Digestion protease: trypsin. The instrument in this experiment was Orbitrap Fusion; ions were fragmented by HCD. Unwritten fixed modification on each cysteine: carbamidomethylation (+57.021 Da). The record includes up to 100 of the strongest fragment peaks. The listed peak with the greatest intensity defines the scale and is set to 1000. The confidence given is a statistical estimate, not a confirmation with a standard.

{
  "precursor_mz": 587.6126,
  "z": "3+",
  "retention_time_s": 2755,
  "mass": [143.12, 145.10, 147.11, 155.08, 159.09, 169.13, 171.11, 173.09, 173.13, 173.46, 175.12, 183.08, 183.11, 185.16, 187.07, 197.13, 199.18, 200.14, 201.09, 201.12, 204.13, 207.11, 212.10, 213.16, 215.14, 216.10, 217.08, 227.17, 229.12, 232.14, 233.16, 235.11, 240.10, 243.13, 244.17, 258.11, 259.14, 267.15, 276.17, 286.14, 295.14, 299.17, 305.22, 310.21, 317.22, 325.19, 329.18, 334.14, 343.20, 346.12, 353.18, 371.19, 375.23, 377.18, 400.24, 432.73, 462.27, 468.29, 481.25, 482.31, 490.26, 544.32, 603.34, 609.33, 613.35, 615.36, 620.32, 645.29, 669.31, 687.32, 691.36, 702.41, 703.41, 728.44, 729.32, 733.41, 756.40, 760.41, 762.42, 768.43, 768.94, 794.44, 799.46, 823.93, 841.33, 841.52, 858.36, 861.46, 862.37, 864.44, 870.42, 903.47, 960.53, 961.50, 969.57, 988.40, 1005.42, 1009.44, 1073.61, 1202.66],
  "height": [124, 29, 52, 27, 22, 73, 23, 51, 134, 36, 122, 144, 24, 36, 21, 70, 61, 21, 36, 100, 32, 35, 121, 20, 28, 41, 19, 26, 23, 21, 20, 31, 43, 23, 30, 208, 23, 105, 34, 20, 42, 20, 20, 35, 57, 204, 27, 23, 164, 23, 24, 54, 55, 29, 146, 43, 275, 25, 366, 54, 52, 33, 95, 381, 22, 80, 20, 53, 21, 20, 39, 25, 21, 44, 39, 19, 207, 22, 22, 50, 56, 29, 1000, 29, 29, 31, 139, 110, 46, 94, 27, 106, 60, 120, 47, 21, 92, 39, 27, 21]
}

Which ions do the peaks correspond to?
y1 +R 175.12; y2 +T 276.17; y3 +V 375.23; y4 +S 462.27; y5 +F 609.33; y6 +F 756.40; y7 +F 903.47; b8 729.32; b9 +E 858.36; b10 +F 1005.42; y2-NH3 259.14; b9-NH3 841.33; b10-NH3 988.40; internal GEF 334.14

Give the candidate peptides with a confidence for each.
#1 AGGDKENGEFFFSVTR - 99%

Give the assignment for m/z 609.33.
Ion: y5. m/z: 609.33. Corresponds to the last 5 residues (FSVTR), charge 1+.

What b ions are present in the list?
b8, b9 and b10.